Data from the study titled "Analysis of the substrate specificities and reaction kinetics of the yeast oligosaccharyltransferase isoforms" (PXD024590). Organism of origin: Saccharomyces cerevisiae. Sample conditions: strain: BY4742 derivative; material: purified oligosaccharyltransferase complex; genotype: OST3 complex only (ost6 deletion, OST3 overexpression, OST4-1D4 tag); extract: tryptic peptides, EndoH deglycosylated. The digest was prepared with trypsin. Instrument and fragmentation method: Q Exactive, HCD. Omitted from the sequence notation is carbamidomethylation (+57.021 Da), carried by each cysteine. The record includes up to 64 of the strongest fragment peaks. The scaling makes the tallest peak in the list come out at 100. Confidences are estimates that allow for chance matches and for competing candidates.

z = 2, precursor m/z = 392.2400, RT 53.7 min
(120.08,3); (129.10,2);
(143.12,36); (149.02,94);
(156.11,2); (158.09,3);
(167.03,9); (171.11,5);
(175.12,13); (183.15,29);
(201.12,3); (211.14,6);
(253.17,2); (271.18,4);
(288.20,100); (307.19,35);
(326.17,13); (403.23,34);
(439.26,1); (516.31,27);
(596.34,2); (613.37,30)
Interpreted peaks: y1 +R at 175.12; y2 +I at 288.20; y3 +D at 403.23; y4 +I at 516.31; y5 +P at 613.37; y5++ at 307.19; b2 +GL at 171.11; y1-NH3 at 158.09; y2-NH3 at 271.18; y5-NH3 at 596.34; a2 at 143.12; int LP-CO at 183.15; int LP at 211.14; int PID at 326.17; int LPID at 439.26
Proposed peptide: GLPIDIR
How sure: very strong, 99%
Not ruled out: none
Chemical formula: C35H62N10O10
Monoisotopic mass: 782.4650 Da
Bond coverage: 5 of 6
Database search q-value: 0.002
Protein match: Dolichyl-diphosphooligosaccharide--protein glycosyltransferase subunit STT3 (STT3, P39007)
Position in protein: 106-112
Species: Saccharomyces cerevisiae
Measured neutral mass: 782.465 Da
Stretches of unproven order: G1-L2